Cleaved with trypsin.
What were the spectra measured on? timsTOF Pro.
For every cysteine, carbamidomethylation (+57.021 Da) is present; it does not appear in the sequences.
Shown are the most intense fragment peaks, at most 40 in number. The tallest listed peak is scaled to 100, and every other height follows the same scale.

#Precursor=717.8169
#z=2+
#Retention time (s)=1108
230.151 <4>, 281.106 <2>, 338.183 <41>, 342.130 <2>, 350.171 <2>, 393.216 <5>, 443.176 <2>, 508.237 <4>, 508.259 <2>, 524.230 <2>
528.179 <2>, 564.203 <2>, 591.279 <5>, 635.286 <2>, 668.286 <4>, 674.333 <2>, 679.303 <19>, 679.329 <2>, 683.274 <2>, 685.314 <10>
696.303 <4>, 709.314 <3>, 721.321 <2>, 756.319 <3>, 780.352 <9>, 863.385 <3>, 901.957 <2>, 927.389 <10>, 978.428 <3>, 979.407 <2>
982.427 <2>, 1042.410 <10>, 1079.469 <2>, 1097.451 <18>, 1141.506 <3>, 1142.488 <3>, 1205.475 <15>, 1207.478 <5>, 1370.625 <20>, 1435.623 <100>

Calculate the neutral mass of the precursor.
1433.619 Da, obtained as 2 × (m/z − 1.00728).

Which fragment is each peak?
y2 338.183; y5 679.303; y6 780.352; y7 927.389; y8 1042.410; y9 1205.475; b2 230.151; b3 393.216; b4 508.237; b6 756.319; b8 982.427; b9 1097.451; y7-CH4SO 863.385; b5-CH4SO 591.279; precursor-NH3^2 709.314; int. PED 342.130; int. TPED 443.176

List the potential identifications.
TKYDM[+15.9949]TPEDYR
Confidence: 0.99

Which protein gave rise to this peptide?
ROS/MUCR transcriptional regulator MucR2 (mucR2, A0A0H3C684), residues 88 to 98.

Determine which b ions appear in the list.
b2, b3, b4, b6, b8 and b9.